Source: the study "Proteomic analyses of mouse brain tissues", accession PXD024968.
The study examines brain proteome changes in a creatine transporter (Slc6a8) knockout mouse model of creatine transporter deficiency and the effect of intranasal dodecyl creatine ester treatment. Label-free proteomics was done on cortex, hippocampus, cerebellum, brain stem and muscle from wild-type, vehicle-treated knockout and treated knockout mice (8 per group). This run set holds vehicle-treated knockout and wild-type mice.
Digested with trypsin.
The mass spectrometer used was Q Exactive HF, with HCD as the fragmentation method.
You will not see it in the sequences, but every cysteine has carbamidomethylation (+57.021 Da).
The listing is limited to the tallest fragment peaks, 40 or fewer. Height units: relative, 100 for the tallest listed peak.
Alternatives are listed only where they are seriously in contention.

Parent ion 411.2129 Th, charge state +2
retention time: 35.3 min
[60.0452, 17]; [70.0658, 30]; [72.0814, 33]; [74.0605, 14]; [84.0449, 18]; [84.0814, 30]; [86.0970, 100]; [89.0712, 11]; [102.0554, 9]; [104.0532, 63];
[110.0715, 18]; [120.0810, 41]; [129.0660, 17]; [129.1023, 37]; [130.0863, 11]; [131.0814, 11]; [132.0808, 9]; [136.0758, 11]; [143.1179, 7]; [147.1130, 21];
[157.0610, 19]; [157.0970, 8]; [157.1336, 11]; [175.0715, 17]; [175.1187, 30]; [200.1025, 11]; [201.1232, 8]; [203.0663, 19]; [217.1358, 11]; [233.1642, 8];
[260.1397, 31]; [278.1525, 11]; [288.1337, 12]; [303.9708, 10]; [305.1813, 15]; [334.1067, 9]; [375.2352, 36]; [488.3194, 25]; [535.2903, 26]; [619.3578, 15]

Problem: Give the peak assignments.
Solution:
* 175.1187 = y1 +R
* 375.2352 = y3 +LS
* 488.3194 = y4 +L
* 619.3578 = y5 +M
* 203.0663 = b2 +SD
* 334.1067 = b3 +M
* 60.0452 = a1
* 175.0715 = a2
* 86.0970 = imm L/I
* 104.0532 = imm M

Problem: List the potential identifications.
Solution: SDMLLSR
Estimated confidence: 98%
Next best: none found

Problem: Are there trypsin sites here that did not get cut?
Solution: No, none.